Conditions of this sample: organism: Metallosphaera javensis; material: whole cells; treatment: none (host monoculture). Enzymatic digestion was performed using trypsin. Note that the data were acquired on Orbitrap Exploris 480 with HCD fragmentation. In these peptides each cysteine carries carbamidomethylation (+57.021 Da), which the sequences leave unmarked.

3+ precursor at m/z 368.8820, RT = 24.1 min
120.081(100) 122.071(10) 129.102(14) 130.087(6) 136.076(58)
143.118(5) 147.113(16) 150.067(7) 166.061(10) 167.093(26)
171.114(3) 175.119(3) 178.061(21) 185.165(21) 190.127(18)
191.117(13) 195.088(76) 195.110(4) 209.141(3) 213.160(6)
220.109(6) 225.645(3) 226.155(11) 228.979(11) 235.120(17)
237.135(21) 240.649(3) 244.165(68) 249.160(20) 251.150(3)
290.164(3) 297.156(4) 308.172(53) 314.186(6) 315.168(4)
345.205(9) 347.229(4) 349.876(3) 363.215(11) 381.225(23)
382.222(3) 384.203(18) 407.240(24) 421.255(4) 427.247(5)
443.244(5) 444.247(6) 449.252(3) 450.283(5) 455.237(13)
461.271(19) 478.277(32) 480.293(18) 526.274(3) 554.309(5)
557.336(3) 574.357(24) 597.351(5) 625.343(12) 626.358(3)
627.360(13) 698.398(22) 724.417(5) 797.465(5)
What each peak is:
y1	147.113
y2	244.165
y3	381.225
y3^2	191.117
y4	480.293
y4^2	240.649
y5	627.360
y5^2	314.186
y6	698.398
y7	797.465
y9^3	349.876
b2	195.088
b3	308.172
b4	407.240
b5	478.277
b6	625.343
b7	724.417
y1-H2O	129.102
y1-NH3	130.087
y2-H2O	226.155
y3-H2O	363.215
b3-H2O	290.164
a2	167.093
a5	450.283
a6	597.351
int. VA-CO	143.118
int. VA	171.114
int. LV-CO	185.165
int. VH-CO	209.141
int. LV	213.160
int. HP	235.120
int. VH	237.135
int. HL	251.150
int. FVH	384.203
int. HLVA	421.255
int. AFVH	455.237
Imm-F	120.081
Peptide call: GHLVAFVHPK - 99%
PTMs: none | Elemental formula: C53H81N15O11 | Theoretical neutral mass: 1103.6240 Da | Error: +0.2 ppm | Matched intensity: 72% | Neutral mass: 1103.624 Da | Order taken from the database: none